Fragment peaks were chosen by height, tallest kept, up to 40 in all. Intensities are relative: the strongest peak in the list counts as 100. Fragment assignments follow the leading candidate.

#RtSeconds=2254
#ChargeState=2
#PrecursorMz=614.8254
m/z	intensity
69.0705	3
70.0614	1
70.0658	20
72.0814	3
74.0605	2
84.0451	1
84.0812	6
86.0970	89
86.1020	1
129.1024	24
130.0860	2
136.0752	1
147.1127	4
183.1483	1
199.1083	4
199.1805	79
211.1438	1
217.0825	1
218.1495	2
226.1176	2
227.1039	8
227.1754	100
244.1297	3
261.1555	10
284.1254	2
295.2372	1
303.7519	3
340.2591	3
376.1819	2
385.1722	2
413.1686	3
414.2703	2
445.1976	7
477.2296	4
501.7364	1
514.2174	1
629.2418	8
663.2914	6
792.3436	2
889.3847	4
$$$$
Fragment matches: 147.1127 is y1; 261.1555 is y2; 376.1819 is y3; 477.2296 is y4; 663.2914 is y6; 889.3847 is y8; 445.1976 is y8^2+; 501.7364 is y9^2+; 227.1754 is b2; 340.2591 is b3; 129.1024 is y1-18; 130.0860 is y1-17; 244.1297 is y2-17; 199.1805 is a2; 183.1483 is internal-IP-28; 199.1083 is internal-PE-28; 211.1438 is internal-IP; 217.0825 is internal-TD; 227.1039 is internal-PE; 284.1254 is internal-PEG; 413.1686 is internal-PEGE; 514.2174 is internal-PEGET; 629.2418 is internal-PEGETD; 70.0658 is P immonium; 74.0605 is T immonium; 84.0451 is E-18 immonium; 84.0812 is K-17 immonium; 86.0970 is L/I immonium
Putative peptide: IIIPEGETDNK [almost certain]
Formula: C53H89N13O20; Precursor mass error: +1.3 ppm; Intensity explained: 94%; Protein's organism: Fructobacillus tropaeoli; Peptide ends: one end was not made by the enzyme

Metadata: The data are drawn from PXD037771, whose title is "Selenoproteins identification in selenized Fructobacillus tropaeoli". Sample from Fructobacillus tropaeoli. Sample details: strain: CRL 2034; material: cell-free extract; medium: MRSf; time: 24 h growth; extract: size-exclusion chromatography selenium peak fraction, trypsin digest. The proteins had been digested by trypsin. Instrument: Q Exactive HF (fragmentation by HCD).